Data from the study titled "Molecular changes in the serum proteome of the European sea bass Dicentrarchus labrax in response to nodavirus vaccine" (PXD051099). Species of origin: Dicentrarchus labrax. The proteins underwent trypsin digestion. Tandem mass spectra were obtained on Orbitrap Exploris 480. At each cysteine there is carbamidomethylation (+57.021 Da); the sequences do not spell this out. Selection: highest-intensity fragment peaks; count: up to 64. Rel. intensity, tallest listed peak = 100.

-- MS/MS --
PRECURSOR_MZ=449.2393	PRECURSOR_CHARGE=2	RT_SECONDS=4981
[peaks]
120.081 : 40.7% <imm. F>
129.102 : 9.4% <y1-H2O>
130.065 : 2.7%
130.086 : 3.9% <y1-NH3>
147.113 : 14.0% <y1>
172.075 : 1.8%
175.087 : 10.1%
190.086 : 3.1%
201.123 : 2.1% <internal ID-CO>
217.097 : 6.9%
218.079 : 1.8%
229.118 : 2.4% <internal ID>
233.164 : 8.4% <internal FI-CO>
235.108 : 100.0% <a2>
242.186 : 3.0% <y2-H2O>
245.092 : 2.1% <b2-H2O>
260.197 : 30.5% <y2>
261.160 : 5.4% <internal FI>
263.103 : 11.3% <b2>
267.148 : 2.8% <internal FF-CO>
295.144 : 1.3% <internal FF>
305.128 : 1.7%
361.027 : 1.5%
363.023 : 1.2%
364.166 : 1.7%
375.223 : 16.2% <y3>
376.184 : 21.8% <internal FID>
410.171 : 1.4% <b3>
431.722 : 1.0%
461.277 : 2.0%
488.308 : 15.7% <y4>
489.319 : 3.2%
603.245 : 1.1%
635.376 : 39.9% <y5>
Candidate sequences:
  DFFIDLK (secure)
PTMs: none; Formula: C44H64N8O12; Bonds covered: 5 of 6; Observed mass: 896.464 Da; Order taken from the database: D1-F2